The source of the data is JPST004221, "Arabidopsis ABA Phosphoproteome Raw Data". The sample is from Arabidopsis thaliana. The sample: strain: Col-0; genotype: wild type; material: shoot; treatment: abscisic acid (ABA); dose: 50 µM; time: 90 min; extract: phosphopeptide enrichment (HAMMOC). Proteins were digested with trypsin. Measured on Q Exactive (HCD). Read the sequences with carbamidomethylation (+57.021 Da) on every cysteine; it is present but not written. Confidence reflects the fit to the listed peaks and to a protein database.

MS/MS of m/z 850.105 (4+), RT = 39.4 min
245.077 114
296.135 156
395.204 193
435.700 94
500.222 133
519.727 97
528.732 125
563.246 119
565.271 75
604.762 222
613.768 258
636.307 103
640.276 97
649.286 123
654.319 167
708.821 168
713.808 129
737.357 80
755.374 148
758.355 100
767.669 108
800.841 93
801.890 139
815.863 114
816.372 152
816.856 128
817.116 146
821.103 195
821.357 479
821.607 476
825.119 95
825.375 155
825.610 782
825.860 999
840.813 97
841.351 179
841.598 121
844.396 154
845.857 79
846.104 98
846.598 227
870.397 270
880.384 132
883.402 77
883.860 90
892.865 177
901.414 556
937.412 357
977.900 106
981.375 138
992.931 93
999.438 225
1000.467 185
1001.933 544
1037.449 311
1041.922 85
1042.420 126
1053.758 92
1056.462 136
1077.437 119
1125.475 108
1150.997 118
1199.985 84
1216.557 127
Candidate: ASHVSTATDEGS[Phospho]TAENEDVAESEVGGGSSSNHAK (prob. 90%); or ASHVSTATDEGST[Phospho]AENEDVAESEVGGGSSSNHAK (prob. 5%)
Molecular formula: C130H206N41O64P; Monoisotopic mass: 3396.3863 Da; Matched intensity: 69%; Bond coverage: 19 of 33
Annotated peaks (top candidate): y9 844.396; y10 901.414; y11 1000.467; y12^2 565.271; y13 1216.557; y15^2 708.821; y16^2 758.355; y17^2 815.863; y18^2 880.384; y19^2 937.412; y20^2 1001.933; y21^2 1037.449; y24^2 1199.985; b3 296.135; b4 395.204; b7 654.319; b8 755.374; b9 870.397; b9^2 435.700; b10 999.438; b10^2 500.222; b11 1056.462; b11^2 528.732; y10-18 883.402; y20-18^2 992.931; y24-98^2 1150.997; b7-18 636.307; b8-18 737.357; b11-18^2 519.727; b12-98 1125.475; b12-98^2 563.246; b13-98^2 613.768; b14-98^2 649.286; b15-98^2 713.808; b18-98^2 892.865; parent-98^4 825.610; parent-17^4 845.857; internal-DE 245.077; y17^2+i 816.372; parent-98^4+i 825.860; parent-17^4+i 846.104